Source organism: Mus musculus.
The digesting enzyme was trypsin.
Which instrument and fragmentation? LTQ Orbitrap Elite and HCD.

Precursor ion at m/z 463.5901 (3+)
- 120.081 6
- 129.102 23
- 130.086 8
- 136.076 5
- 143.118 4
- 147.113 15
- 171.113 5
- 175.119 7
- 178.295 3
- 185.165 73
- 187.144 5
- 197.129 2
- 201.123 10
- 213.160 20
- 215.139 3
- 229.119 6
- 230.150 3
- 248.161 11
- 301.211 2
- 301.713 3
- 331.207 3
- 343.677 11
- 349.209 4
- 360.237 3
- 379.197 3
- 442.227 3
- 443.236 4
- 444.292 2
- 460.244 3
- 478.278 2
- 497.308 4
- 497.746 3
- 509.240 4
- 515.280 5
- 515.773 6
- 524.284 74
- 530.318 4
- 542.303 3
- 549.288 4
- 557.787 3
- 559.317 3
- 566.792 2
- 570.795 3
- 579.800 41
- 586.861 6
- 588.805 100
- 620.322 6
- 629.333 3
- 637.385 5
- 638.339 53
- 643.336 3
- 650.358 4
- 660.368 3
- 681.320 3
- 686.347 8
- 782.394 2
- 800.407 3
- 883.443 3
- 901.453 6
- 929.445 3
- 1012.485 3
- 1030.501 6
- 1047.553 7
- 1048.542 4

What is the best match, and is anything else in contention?
LVEPLRATC[Carbamidomethyl]TTK (confident)

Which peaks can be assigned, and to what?
588.81: y10++ | 524.28: y9++ | 185.17: a2 | 638.34: y11++ | 579.80: y10-H2O++ | 129.10: y1-H2O | 213.16: b2 | 147.11: y1 | 248.16: y2 | 201.12: int. VE-CO | 130.09: y1-NH3 | 1047.55: y9 | 229.12: int. VE | 515.77: y9-NH3++ | 515.28: y9-H2O++ | 509.24: y4 | 349.21: y3 | 230.15: y2-H2O | 629.33: y11-H2O++ | 681.32: y6

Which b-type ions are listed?
b2.

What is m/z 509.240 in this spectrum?
m/z 509.240 is y4: the last 4 residues (CTTK), charge 1+.

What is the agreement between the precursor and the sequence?
m/z (calc) = 463.5904; error = -0.6 ppm.

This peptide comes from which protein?
Cullin-associated NEDD8-dissociated protein 1 (Cand1, Q6ZQ38), residues 1145 to 1156.